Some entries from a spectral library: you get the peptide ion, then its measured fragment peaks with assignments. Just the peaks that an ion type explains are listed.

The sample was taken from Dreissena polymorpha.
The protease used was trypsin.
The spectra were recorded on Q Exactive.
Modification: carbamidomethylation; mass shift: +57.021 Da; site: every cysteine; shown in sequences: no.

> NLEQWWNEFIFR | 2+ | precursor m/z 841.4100
120.081 : 49 = F immonium,
158.092 : 5 = y1-17,
159.091 : 39 = W immonium,
175.119 : 33 = y1,
200.139 : 100 = a2,
211.108 : 23 = b2-17,
215.139 : 30 = internal-LE-28,
228.134 : 66 = b2,
240.098 : 16 = internal-EQ-18,
243.133 : 13 = internal-LE,
244.094 : 5 = internal-NE,
258.108 : 14 = internal-EQ,
261.160 : 6 = internal-FI,
301.128 : 4 = internal-WN,
305.158 : 5 = y2-17,
322.186 : 27 = y2,
357.176 : 33 = b3,
435.272 : 7 = y3,
485.230 : 5 = b4,
582.341 : 26 = y4,
711.379 : 19 = y5,
808.398 : 6 = y6-17,
825.422 : 64 = y6,
1011.502 : 97 = y7,
1197.586 : 82 = y8,
1307.618 : 5 = y9-18,
1308.617 : 19 = y9-17,
1325.637 : 56 = y9,
1454.678 : 37 = y10
Probability correct: 0.99

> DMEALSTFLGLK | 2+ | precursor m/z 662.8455
102.055 : 15 = E immonium,
104.053 : 7 = M immonium,
120.081 : 35 = F immonium,
129.103 : 34 = y1-18,
130.086 : 11 = y1-17,
147.113 : 23 = y1,
157.133 : 4 = internal-AL-28,
173.128 : 20 = internal-LS-28,
185.128 : 3 = internal-AL,
201.087 : 5 = internal-EA,
201.123 : 14 = internal-LS,
219.080 : 100 = a2,
247.075 : 47 = b2,
260.198 : 4 = y2,
317.218 : 24 = y3,
376.118 : 33 = b3,
419.161 : 4 = a4,
430.300 : 14 = y4,
447.155 : 10 = b4,
577.369 : 12 = y5,
678.419 : 12 = y6,
765.451 : 56 = y7,
878.531 : 26 = y8,
949.572 : 25 = y9,
1078.605 : 7 = y10
Probability correct: 0.99

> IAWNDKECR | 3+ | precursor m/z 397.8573
84.045 : 2 = E-18 immonium,
84.081 : 9 = K-17 immonium,
86.097 : 100 = L/I immonium,
87.056 : 4 = N immonium,
102.055 : 3 = E immonium,
112.087 : 1 = R-17 immonium,
157.133 : 13 = a2,
158.093 : 1 = y1-17,
159.091 : 31 = W immonium,
175.119 : 10 = y1,
185.128 : 5 = b2,
230.128 : 18 = internal-AW-28,
258.123 : 11 = internal-AW,
296.645 : 1 = y4^2,
301.129 : 1 = internal-WN,
335.149 : 19 = y2,
354.161 : 1 = y5^2,
402.668 : 5 = y6-17^2,
411.181 : 10 = y6^2,
464.191 : 12 = y3,
495.707 : 7 = y7-17^2,
539.738 : 8 = y8^2,
592.287 : 16 = y4,
690.288 : 1 = y5-17,
707.313 : 15 = y5,
804.333 : 11 = y6-17,
821.356 : 29 = y6
Probability correct: 0.99